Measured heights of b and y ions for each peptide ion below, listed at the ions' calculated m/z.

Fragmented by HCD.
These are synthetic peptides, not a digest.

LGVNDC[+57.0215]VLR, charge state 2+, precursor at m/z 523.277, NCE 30
m=171.113;h=16(b2)  m=175.119;h=14(y1)  m=270.181;h=6(b3)
m=288.203;h=11(y2)  m=384.224;h=2(b4)  m=387.271;h=8(y3)
m=388.690;h=5(y6++)  m=438.224;h=6(y7++)  m=466.735;h=1(y8++)
m=499.251;h=3(b5)  m=547.302;h=25(y4)  m=662.329;h=33(y5)
m=758.350;h=2(b7)  m=776.372;h=100(y6)  m=875.440;h=18(y7)
m=932.462;h=66(y8)

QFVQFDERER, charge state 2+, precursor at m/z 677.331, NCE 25
m=175.119;h=45(y1)  m=276.134;h=18(b2)  m=304.162;h=7(y2)
m=375.203;h=18(b3)  m=460.263;h=32(y3)  m=490.233;h=11(y7++)
m=503.261;h=9(b4)  m=539.767;h=17(y8++)  m=589.305;h=100(y4)
m=613.302;h=11(y9++)  m=650.330;h=5(b5)  m=704.332;h=9(y5)
m=765.357;h=36(b6)  m=851.401;h=7(y6)  m=894.399;h=8(b7)
m=979.459;h=8(y7)  m=1050.500;h=3(b8)  m=1078.528;h=7(y8)
m=1179.543;h=28(b9)

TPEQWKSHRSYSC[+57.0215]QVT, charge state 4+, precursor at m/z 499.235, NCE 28
m=110.071;h=3(Imm-H)  m=120.066;h=100(y1)  m=199.108;h=9(b2)
m=219.134;h=8(y2)  m=328.150;h=2(b3)  m=456.209;h=4(b4)
m=496.572;h=19(b12+++)  m=507.223;h=6(y4)  m=513.577;h=5(y12+++)
m=549.916;h=35(b13+++)  m=556.263;h=61(y13+++)  m=592.602;h=60(b14+++)
m=619.307;h=3(b10++)  m=625.625;h=16(b15+++)  m=700.839;h=4(b11++)
m=744.355;h=11(b12++)  m=769.862;h=2(y12++)  m=824.370;h=39(b13++)
m=833.891;h=13(y13++)  m=888.400;h=54(b14++)  m=898.413;h=21(y14++)

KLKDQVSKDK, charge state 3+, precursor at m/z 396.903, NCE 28
m=147.113;h=93(y1)  m=262.140;h=34(y2)  m=474.261;h=34(y8++)
m=477.267;h=62(y4)  m=521.798;h=23(b9++)  m=530.803;h=100(y9++)
m=576.335;h=22(y5)  m=819.421;h=37(y7)

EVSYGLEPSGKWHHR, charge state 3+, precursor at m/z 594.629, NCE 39
m=175.119;h=52(y1)  m=229.118;h=17(b2)  m=312.178;h=38(y2)
m=316.150;h=2(b3)  m=382.209;h=2(y5++)  m=410.720;h=11(y6++)
m=449.237;h=37(y3)  m=454.236;h=20(y7++)  m=502.762;h=80(y8++)
m=567.284;h=7(y9++)  m=623.826;h=2(y10++)  m=635.316;h=45(y4)
m=649.319;h=2(b6)  m=652.336;h=16(y11++)  m=667.325;h=3(b12++)
m=733.868;h=2(y12++)  m=763.411;h=7(y5)  m=777.384;h=4(y13++)
m=804.384;h=4(b14++)  m=820.432;h=19(y6)  m=907.465;h=22(y7)
m=1004.517;h=100(y8)  m=1133.560;h=12(y9)  m=1246.644;h=2(y10)
m=1303.665;h=3(y11)

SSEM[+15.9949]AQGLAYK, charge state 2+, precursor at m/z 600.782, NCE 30
m=147.113;h=50(y1)  m=175.071;h=29(b2)  m=304.114;h=27(b3)
m=310.176;h=54(y2)  m=381.213;h=60(y3)  m=449.229;h=24(y8++)
m=451.149;h=17(b4)  m=494.297;h=11(y4)  m=513.750;h=24(y9++)
m=522.186;h=12(b5)  m=551.319;h=85(y5)  m=557.266;h=23(y10++)
m=679.377;h=51(y6)  m=750.414;h=100(y7)  m=820.351;h=12(b8)
m=897.450;h=66(y8)  m=1026.492;h=33(y9)

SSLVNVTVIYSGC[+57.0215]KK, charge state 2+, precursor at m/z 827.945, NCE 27
m=147.113;h=7(y1)  m=275.208;h=3(y2)  m=288.155;h=29(b3)
m=387.224;h=18(b4)  m=435.238;h=2(y3)  m=492.260;h=4(y4)
m=501.267;h=14(b5)  m=579.292;h=16(y5)  m=600.335;h=22(b6)
m=634.837;h=16(y11++)  m=684.371;h=28(y12++)  m=701.383;h=4(b7)
m=740.913;h=12(y13++)  m=742.355;h=34(y6)  m=784.429;h=3(y14++)
m=800.451;h=4(b8)  m=855.439;h=42(y7)  m=913.535;h=3(b9)
m=954.508;h=28(y8)  m=1055.555;h=100(y9)  m=1154.624;h=28(y10)
m=1268.667;h=64(y11)  m=1367.735;h=11(y12)

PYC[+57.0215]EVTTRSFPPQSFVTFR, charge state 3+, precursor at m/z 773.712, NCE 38
m=175.119;h=100(y1)  m=261.123;h=51(b2)  m=322.187;h=8(y2)
m=421.154;h=18(b3)  m=423.235;h=20(y3)  m=491.261;h=8(y8++)
m=504.234;h=16(b8++)  m=522.303;h=7(y4)  m=539.788;h=26(y9++)
m=550.197;h=18(b4)  m=669.372;h=7(y5)  m=756.404;h=44(y6)
m=785.412;h=5(y13++)  m=835.936;h=26(y14++)  m=884.462;h=19(y7)
m=885.470;h=56(y15++)  m=949.992;h=41(y16++)  m=981.515;h=63(y8)
m=1030.007;h=91(y17++)  m=1078.568;h=95(y9)  m=1111.539;h=59(y18++)
m=1225.636;h=7(y10)  m=1312.668;h=20(y11)

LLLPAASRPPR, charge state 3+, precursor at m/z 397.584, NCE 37
m=175.119;h=15(y1)  m=227.175;h=21(b2)  m=263.166;h=1(y4++)
m=272.172;h=2(y2)  m=306.682;h=2(y5++)  m=342.201;h=6(y6++)
m=369.224;h=19(y3)  m=377.720;h=13(y7++)  m=426.246;h=100(y8++)
m=482.788;h=30(y9++)  m=539.330;h=6(y10++)  m=612.358;h=2(y5)
m=683.395;h=5(y6)  m=754.432;h=9(y7)  m=851.485;h=8(y8)

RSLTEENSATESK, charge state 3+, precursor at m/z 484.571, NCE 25
m=147.113;h=10(y1)  m=229.640;h=3(b4++)  m=232.621;h=3(y4++)
m=234.145;h=32(y2)  m=268.140;h=3(y5++)  m=294.161;h=4(b5++)
m=311.656;h=5(y6++)  m=357.224;h=33(b3)  m=358.682;h=8(b6++)
m=363.187;h=10(y3)  m=368.677;h=6(y7++)  m=433.199;h=5(y8++)
m=458.272;h=51(b4)  m=459.220;h=31(b8++)  m=464.235;h=80(y4)
m=535.272;h=70(y5)  m=587.315;h=100(b5)  m=622.304;h=63(y6)
m=648.302;h=6(y12++)  m=716.357;h=60(b6)  m=736.347;h=52(y7)
m=830.400;h=23(b7)  m=865.390;h=11(y8)  m=917.432;h=5(b8)

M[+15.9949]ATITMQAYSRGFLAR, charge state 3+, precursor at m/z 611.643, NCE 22
m=219.080;h=46(b2)  m=320.127;h=10(b3)  m=520.785;h=5(y9++)
m=584.815;h=13(y10++)  m=650.335;h=20(y11++)  m=700.859;h=85(y12++)
m=757.401;h=62(y13++)  m=807.925;h=100(y14++)  m=843.443;h=13(y15++)